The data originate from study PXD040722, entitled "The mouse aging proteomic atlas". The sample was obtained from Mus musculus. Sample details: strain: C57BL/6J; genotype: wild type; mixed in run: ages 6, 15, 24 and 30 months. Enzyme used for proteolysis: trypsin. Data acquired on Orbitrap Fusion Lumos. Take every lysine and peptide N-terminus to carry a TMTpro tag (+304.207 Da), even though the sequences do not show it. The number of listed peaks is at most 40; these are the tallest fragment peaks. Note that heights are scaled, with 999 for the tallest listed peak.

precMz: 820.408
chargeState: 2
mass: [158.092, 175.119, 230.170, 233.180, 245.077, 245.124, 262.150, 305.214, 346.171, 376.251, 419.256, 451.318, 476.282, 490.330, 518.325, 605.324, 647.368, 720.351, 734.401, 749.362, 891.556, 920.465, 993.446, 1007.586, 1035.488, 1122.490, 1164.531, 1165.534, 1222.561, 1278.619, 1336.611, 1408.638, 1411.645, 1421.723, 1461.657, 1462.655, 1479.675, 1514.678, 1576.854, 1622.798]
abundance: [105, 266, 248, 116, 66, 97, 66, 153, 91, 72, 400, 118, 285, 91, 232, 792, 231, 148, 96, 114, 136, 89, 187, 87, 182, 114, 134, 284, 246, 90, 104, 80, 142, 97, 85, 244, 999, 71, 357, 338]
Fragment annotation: y1 at 175.12 | y2 at 262.15 | y4 at 476.28 | y5 at 605.32 | y6 at 720.35 | y9 at 993.45 | y10 at 1122.49 | b1 at 419.26 | b2 at 518.33 | b3 at 647.37 | b4 at 734.40 | b6 at 920.47 | b7 at 1035.49 | b8 at 1164.53 | y1-17 at 158.09 | y2-17 at 245.12 | y3-17 at 346.17 | a2 at 490.33 | internal ED at 245.08 | whole tag at 305.21
Peptide call: NVESGEDELTSR
Match confidence: almost certain
Modifications: only the fixed ones
Formula: C60[13C]7H111N17[15N]2O28
Theoretical neutral mass: 1638.8021 Da
Cleavages seen: 9 of 11
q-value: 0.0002
Protein's organism: Mus musculus
Residues the ladder does not order: G5-E6, L9-T10